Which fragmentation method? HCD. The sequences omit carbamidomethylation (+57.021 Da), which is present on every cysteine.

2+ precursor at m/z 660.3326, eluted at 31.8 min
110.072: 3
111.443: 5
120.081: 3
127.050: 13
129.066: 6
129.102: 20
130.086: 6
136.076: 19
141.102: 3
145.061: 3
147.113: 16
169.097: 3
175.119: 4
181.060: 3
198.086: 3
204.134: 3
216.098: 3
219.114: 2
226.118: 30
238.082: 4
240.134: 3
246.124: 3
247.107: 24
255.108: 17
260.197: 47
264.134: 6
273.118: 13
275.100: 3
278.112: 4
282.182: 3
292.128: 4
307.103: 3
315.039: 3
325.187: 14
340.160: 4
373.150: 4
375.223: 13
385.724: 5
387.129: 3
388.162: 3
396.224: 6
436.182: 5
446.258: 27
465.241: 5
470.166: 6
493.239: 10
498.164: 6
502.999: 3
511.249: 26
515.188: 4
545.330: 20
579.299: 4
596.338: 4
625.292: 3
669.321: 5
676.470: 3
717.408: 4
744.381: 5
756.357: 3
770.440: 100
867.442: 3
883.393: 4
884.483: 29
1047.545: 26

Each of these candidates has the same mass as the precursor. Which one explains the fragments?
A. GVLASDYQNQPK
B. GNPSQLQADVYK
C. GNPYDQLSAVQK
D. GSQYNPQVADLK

GSQYNPQVADLK, listed as D. The matched b and y ions number 1 for A, 1 for B, 1 for C and 12 for D.

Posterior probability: 99%
Assigned peaks: 770.440 (y7), 260.197 (y2), 226.118 (int. PQ), 884.483 (y8), 446.258 (y4), 511.249 (int. PQVAD), 1047.545 (y9), 545.330 (y5), 129.102 (y1-H2O), 136.076 (immonium Y), 255.108 (b3-H2O), 147.113 (y1), 325.187 (int. PQV), 375.223 (y3), 127.050 (b2-H2O), 273.118 (b3), 396.224 (int. PQVA), 130.086 (y1-NH3), 264.134 (int. QY-CO), 436.182 (b4), 385.724 (y7^2+), 579.299 (y10-H2O^2+), 278.112 (int. YN), 292.128 (int. QY), 340.160 (int. NPQ), 198.086 (int. SQ-H2O), 145.061 (b2), 216.098 (int. SQ)